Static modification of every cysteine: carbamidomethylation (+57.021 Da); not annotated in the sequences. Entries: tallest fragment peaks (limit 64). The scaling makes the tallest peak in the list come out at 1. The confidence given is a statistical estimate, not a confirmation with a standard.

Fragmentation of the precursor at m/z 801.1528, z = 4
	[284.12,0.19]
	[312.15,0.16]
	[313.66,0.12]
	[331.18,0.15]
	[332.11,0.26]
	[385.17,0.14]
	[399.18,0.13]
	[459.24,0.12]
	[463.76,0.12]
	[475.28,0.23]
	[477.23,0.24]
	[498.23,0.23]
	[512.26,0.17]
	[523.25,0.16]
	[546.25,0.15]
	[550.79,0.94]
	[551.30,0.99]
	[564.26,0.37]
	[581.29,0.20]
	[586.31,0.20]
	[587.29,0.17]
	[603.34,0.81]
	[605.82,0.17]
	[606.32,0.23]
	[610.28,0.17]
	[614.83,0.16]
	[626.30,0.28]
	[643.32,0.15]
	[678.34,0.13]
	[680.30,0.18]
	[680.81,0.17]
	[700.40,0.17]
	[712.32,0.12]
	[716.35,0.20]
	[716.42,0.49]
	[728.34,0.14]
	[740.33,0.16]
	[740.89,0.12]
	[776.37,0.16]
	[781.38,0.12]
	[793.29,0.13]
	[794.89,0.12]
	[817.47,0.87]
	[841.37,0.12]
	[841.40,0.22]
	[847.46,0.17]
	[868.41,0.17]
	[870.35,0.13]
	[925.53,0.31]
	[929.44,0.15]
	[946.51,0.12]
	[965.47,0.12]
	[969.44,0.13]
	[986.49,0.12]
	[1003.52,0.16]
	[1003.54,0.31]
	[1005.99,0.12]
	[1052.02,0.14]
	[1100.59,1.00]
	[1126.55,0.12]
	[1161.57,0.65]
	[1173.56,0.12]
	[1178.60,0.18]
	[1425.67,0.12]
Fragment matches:
284.12 internal-PGE
385.17 internal-PGET
475.28 y4
477.23 b4
546.25 b5-H2O
550.79 y10++
551.30 y10++ 13C
564.26 b5
586.31 y5-NH3
603.34 y5
605.82 y11-H2O++
606.32 y11-NH3++
614.83 y11++
626.30 internal-PGETIQ
716.35 b7-H2O
716.42 y6
817.47 y7
847.46 b8
929.44 b18-NH3++
946.51 y8
986.49 y9-NH3
1003.52 b10-H2O
1003.54 y9
1100.59 y10
Peptide: FSLESLGISSLQTSEHGTVQPGETIQSQIK (confidence 0.90)
Modifications: none; Formula: C138H225N37O50; Calculated monoisotopic mass: 3200.6201 Da; Error: -11.9 ppm; Cleavages seen: 11 of 29; Precursor neutral mass: 3200.582 Da; Order not shown by the fragments: F1-E4, L6-I8, S9-V19, S27-K30

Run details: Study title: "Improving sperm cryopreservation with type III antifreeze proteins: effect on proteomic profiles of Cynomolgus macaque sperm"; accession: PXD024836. Sample conditions: organism: Macaca fascicularis; material: sperm. Protein cleavage by trypsin. Source instrument: timsTOF Pro.